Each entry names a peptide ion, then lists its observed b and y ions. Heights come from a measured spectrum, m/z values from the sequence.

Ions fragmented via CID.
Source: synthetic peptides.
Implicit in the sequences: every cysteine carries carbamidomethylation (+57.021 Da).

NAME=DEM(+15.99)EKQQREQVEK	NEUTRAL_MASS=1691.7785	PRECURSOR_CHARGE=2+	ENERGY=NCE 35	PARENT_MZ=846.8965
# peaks
(392.112 22) "b3" / (503.282 22) "y4" /
(586.823 33) "y9^2" / (651.344 11) "y10^2" /
(659.788 22) "b10^2" / (709.322 22) "b11^2" /
(724.862 33) "y11^2" / (773.844 89) "b12^2" /
(788.426 44) "y6" / (789.383 100) "y12^2" /
(905.367 11) "b7" / (916.485 22) "y7" /
(1044.543 56) "y8" / (1061.468 11) "b8" /
(1172.638 22) "y9" / (1190.511 22) "b9" /
(1417.638 22) "b11"
//

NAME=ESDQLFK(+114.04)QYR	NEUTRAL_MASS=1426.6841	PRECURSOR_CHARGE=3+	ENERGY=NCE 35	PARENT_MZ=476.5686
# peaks
(175.119 2) "y1" / (233.624 2) "y3^2" /
(338.182 23) "y2" / (354.693 100) "y4^2" /
(428.227 82) "y5^2" / (466.241 38) "y3" /
(481.733 1) "b7^2" / (484.769 24) "y6^2" /
(548.799 5) "y7^2" / (606.312 3) "y8^2" /
(708.379 1) "y4" / (720.320 2) "b6"
//

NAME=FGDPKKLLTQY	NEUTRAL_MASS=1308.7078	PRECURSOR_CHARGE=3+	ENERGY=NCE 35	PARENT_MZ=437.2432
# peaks
(182.081 2) "y1" / (205.097 2) "b2" /
(320.124 37) "b3" / (495.803 100) "y8^2" /
(564.824 5) "b10^2" / (581.827 2) "y10^2"
//